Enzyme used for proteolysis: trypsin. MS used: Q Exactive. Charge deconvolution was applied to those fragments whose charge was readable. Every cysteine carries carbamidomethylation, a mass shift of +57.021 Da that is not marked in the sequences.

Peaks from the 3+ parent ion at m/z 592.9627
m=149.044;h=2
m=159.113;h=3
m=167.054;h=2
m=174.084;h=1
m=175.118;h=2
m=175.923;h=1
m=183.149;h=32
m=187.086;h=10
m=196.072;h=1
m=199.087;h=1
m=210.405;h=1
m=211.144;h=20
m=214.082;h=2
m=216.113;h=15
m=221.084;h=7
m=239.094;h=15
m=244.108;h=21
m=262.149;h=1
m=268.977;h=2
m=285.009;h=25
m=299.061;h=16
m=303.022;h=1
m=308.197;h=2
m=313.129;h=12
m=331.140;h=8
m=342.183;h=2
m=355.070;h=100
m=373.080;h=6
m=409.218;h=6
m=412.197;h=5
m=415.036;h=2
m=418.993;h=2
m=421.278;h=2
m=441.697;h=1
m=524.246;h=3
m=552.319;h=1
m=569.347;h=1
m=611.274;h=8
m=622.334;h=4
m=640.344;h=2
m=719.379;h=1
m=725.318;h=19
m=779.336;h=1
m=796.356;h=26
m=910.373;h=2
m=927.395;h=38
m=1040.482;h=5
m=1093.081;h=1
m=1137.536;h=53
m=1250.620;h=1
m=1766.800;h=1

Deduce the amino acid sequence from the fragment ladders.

For the precursor at m/z 592.9627 in charge state 3+, the neutral mass is 1775.866 Da.

y ladder (C-terminus first), start = water + proton (19.018):
y1 175.118: +156.100 = R
y2 262.149: +87.031 = S
y3 409.218: +147.069 = F
y4 524.246: +115.028 = D
y5 611.274: +87.028 = S
y6 725.318: +114.044 = N
y7 796.356: +71.038 = A
y8 927.395: +131.039 = M
y9 1040.482: +113.087 = L/I
y10 1137.536: +97.054 = P
y11 1250.620: +113.084 = L/I
Going from the last y ion to the whole peptide (MH+): 526.25 = a stretch that the mass alone does not identify

b series, read from the N-terminus, starting from a proton (1.007):
b2 244.108: +243.101 = maybe D + Q, or E + N, or G + W; order not shown
b3 331.140: +87.032 = S
b(n) 640.344: +309.204 = a stretch that the mass alone does not identify

From b 331.140, y 1250.620 and the neutral mass: 196.12 = maybe P + V; order not shown

Together the steps give <243.101>S<196.12>LPLMANSDFSR, with each open stretch written as its mass. Each L may be isoleucine.

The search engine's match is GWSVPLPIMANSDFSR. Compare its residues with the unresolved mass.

243.101: GW, 243.101 by calculation
196.12: VP, 196.121 by calculation
Peptide mass: 1775.866 Da (calculated).

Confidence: almost certain, 99%
Peak identities: y1 at 175.118; int. PL-CO at 183.149; int. PL at 211.144; a2 at 216.113; b2 at 244.108; y2 at 262.149; int. PLP at 308.197; b3-H2O at 313.129; b3 at 331.140; int. PIM at 342.183; y3 at 409.218; b4-H2O at 412.197; int. PLPI at 421.278; y4 at 524.246; int. PLPIM at 552.319; y5 at 611.274; b6-H2O at 622.334; b6 at 640.344; b7-H2O at 719.379; y6 at 725.318; y7-NH3 at 779.336; y7 at 796.356; y8-NH3 at 910.373; y8 at 927.395; y9 at 1040.482; y10 at 1137.536; y11 at 1250.620